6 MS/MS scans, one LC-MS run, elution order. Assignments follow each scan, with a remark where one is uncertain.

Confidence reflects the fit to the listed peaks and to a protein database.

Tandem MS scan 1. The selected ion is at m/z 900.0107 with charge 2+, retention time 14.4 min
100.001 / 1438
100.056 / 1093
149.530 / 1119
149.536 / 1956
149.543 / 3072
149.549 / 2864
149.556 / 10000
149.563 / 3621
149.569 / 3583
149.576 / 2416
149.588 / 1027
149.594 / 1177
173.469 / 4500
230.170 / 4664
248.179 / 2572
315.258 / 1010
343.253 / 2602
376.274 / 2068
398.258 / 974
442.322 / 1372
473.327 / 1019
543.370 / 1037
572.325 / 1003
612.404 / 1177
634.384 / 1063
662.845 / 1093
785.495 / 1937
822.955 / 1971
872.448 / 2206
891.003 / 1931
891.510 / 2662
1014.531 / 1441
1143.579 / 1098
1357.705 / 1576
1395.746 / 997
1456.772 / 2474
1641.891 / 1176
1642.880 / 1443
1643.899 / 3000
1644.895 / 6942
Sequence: [+229.1629]-IVTLENHEHVK[+229.1629] + a sodium ion in place of a proton (+21.982 Da) (site open)
Estimated confidence: 90%
Protein match: Inhibitor I9 domain-containing protein (CTHT_0030080, G0S3P0)
Protein's organism: Chaetomium thermophilum
Neutral mass: 1798.007 Da
Fragment annotation:
- 230.17: tag ion
- 891.51: p-H2O++ iso1
- 343.25: b1
- 1456.77: y10
- 376.27: y1
- 785.50: b5
- 891.00: p-H2O++
- 1357.71: y9
- 1014.53: y6
- 442.32: b2
- 612.40: y3
- 1143.58: y7
- 662.85: b9++
- 543.37: b3
- 315.26: a1

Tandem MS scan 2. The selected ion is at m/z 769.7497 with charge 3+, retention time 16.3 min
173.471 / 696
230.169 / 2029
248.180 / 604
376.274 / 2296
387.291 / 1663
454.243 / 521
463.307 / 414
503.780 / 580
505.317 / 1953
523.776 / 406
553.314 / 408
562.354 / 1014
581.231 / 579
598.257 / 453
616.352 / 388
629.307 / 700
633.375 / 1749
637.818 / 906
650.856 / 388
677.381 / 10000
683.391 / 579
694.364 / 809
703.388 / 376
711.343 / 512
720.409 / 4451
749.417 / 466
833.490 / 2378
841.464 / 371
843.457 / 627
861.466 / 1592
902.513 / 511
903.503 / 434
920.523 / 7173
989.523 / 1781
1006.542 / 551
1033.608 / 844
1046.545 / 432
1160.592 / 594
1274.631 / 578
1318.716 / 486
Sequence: [+229.1629]-GGMILGGSSGVNGM[+15.9949]QVVRGQR via the M+2 peak
Estimated confidence: 50%
Other possibilities: [+229.1629]-GGMILGGSSGVN[+0.9840]GM[+15.9949]QVVRGQR via the M+1 peak, probability 5%; none of these, probability 45%
The 1 Da shift has two readings: isotope or deamidation.
Neutral mass: 2306.227 Da (M+2 peak)
Fragment annotation for the leading candidate:
- 230.17: tag ion
- 989.52: b9
- 1160.59: y10
- 1046.55: b10
- 523.78: y9++

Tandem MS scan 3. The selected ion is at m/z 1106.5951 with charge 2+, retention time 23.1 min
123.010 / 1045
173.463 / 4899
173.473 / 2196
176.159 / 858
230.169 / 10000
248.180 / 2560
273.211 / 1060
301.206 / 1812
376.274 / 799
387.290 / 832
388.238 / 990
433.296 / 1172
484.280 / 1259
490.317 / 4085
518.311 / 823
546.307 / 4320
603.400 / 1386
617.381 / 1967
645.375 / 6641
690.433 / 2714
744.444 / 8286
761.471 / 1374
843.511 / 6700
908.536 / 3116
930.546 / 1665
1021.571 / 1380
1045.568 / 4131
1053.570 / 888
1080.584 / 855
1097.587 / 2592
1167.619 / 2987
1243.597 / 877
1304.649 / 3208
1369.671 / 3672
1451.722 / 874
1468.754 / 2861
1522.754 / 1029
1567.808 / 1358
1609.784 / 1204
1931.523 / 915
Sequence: no peptide assigned
Neutral mass: 2211.176 Da

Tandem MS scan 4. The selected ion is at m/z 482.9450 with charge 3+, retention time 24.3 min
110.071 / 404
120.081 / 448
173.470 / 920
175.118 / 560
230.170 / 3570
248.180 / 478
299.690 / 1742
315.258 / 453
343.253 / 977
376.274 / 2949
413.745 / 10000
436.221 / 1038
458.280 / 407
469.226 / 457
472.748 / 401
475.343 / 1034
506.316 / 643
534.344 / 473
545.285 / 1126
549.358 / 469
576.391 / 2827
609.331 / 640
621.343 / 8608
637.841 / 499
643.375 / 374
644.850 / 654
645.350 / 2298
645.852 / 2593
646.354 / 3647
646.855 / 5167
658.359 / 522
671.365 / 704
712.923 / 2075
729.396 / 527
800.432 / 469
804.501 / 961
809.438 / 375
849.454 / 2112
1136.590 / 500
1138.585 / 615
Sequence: [+229.1629]-LYDIDTVK[+229.1629] with a sodium ion in place of a proton (+21.982 Da) (unlocalised)
Estimated confidence: 90%
Protein match: 60S ribosomal protein L25-like protein (CTHT_0023650, G0S507)
Protein's organism: Chaetomium thermophilum
Neutral mass: 1445.813 Da
Fragment annotation:
- 413.75: y5++
- 621.34: b3
- 230.17: tag ion
- 376.27: y1
- 576.39: y3
- 475.34: y2
- 343.25: b1
- 506.32: b2
- 315.26: a1

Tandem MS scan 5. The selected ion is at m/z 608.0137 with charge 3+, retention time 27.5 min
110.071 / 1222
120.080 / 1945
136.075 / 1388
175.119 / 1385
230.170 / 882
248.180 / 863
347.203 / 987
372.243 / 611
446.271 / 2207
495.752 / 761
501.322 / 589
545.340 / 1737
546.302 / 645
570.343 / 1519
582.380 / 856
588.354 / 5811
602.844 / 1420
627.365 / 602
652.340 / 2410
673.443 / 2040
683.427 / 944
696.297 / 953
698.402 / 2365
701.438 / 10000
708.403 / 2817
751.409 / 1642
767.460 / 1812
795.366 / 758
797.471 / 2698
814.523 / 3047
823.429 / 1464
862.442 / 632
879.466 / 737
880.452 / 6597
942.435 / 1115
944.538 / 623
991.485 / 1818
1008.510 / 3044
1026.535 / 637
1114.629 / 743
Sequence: [+229.1629]-LTGSLLQGDYVVTAR
Estimated confidence: 99%
Calculated mass: 1821.0199 Da
Protein match: Vesicular-fusion protein SEC18 (CTHT_0006660, G0RYH0)
Protein's organism: Chaetomium thermophilum
Neutral mass: 1821.019 Da
Fragment annotation:
- 701.44: b5
- 880.45: y8
- 588.35: b4
- 814.52: b6
- 1008.51: y9
- 708.40: y6
- 446.27: y4
- 673.44: a5
- 991.49: y9-NH3
- 545.34: y5
- 570.34: b4-H2O
- 823.43: y7
- 136.08: imm. Y
- 175.12: y1
- 347.20: y3
- 683.43: b5-H2O
- 230.17: tag ion
- 495.75: y9-H2O++
- 1114.63: b9
- 862.44: y8-H2O
- 501.32: b3

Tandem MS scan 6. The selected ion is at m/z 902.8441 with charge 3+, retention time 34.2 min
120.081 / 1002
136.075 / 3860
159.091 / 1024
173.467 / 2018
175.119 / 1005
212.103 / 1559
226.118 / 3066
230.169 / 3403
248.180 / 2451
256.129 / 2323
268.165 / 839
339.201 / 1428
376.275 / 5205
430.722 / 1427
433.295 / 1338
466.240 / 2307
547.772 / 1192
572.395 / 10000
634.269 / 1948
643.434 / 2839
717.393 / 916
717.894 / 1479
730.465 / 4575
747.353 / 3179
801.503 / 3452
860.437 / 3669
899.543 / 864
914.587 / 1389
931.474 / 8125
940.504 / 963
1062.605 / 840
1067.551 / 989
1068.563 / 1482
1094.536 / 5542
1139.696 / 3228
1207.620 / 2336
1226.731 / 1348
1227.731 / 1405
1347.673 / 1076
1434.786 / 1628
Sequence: [+229.1629]-C[+57.0215]EDIIAYIGTISPQLASAPVK[+229.1629] via the M+2 peak
Estimated confidence: 90%
Calculated mass: 2703.4923 Da
Protein match: Putative UPF0673 membrane protein (CTHT_0029170, G0S829)
Protein's organism: Chaetomium thermophilum
Neutral mass: 2705.510 Da (M+2 peak)
Fragment annotation:
- 572.40: y3
- 931.47: b6
- 1094.54: b7
- 376.28: y1
- 730.47: y5
- 136.08: imm. Y
- 860.44: b5
- 801.50: y6
- 230.17: tag ion
- 1139.70: y9
- 747.35: b4
- 226.12: internal PQ
- 643.43: y4
- 1207.62: b8
- 256.13: internal SAP
- 634.27: b3
- 339.20: internal PQL
- 1227.73: y10 iso1
- 914.59: y7
- 1226.73: y10
- 1347.67: b10-H2O
- 268.17: internal APV

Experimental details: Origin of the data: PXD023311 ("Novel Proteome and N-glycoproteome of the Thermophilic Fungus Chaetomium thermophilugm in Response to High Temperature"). Taxon: Thermochaetoides thermophila. Cleavage enzyme: trypsin. Instrument = Q Exactive Plus; fragmentation = HCD.